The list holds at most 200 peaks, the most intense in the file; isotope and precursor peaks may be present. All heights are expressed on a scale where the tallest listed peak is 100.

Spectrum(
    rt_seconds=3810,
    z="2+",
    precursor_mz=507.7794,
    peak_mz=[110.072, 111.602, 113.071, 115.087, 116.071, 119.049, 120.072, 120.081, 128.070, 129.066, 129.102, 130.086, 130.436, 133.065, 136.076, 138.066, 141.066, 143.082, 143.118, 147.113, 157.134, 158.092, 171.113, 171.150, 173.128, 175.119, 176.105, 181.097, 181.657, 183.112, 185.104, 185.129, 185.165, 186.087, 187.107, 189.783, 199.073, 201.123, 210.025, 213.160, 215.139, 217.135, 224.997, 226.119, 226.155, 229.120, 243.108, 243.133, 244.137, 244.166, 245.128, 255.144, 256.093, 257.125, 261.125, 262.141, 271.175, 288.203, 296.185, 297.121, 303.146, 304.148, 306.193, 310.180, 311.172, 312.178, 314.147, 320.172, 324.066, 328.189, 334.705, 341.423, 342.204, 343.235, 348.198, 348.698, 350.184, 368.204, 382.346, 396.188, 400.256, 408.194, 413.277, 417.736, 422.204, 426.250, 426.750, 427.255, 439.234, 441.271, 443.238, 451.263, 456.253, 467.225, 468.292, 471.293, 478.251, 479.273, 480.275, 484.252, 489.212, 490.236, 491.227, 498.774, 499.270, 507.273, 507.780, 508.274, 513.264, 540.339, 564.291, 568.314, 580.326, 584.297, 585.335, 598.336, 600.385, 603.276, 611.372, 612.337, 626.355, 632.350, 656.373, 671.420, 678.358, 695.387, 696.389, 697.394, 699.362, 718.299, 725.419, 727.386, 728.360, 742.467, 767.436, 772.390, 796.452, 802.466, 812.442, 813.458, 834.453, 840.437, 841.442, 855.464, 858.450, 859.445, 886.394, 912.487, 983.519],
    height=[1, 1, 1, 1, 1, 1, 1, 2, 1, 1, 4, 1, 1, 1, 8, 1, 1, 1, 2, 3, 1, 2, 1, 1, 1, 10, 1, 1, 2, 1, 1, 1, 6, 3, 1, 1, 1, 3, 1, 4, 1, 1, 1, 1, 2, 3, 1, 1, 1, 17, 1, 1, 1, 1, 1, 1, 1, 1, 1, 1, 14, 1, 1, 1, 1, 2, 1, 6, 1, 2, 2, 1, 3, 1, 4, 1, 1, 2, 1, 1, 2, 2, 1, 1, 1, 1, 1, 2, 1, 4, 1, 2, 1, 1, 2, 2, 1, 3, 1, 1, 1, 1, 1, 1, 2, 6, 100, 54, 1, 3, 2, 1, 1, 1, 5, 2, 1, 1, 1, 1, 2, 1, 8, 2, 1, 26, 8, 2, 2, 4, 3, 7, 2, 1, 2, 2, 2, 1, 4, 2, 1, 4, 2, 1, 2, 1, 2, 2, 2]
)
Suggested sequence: YRPFYLR (very high, 99%)
Bond coverage: 6 of 6
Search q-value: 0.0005
Protein's organism: Mycobacterium tuberculosis
Order taken from the database: none
Matched peaks: 120.081 = imm. F, 136.076 = imm. Y, 158.092 = y1-NH3, 175.119 = y1, 271.175 = y2-NH3, 288.203 = y2, 303.146 = b2-NH3, 304.148 = b2-NH3+i, 320.172 = b2, 348.198 = y5^2, 348.698 = y5^2+i, 408.194 = PFY internal, 417.736 = y6-NH3^2, 426.250 = y6^2, 451.263 = y3, 498.774 = parent-H2O^2, 499.270 = parent-NH3^2, 507.780 = parent^2, 564.291 = b4, 580.326 = y4-H2O, 598.336 = y4, 678.358 = y5-NH3, 695.387 = y5, 696.389 = y5+i, 697.394 = y5+2i, 812.442 = a6, 840.437 = b6, 841.442 = b6+i
Apparently also in the isolation window: IVEVVAGGAAANAGVPK/3 at m/z 508.29, with 147.113 = y1, 213.160 = b2, 244.166 = y2, 342.204 = b3, 343.235 = y3, 400.256 = y4, 441.271 = b4, 471.293 = y5, 540.339 = b5, 585.335 = y6, 656.373 = y7, 725.419 = b8, 796.452 = b9, 855.464 = y10, 912.487 = y11

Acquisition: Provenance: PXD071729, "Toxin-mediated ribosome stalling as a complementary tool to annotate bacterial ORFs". Sample organism: Mycobacterium tuberculosis H37Rv. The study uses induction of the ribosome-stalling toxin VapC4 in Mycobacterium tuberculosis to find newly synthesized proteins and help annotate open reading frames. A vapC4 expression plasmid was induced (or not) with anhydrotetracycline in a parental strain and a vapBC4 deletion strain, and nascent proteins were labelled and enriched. Proteolysis was carried out with trypsin. The instrument in this experiment was Orbitrap Eclipse.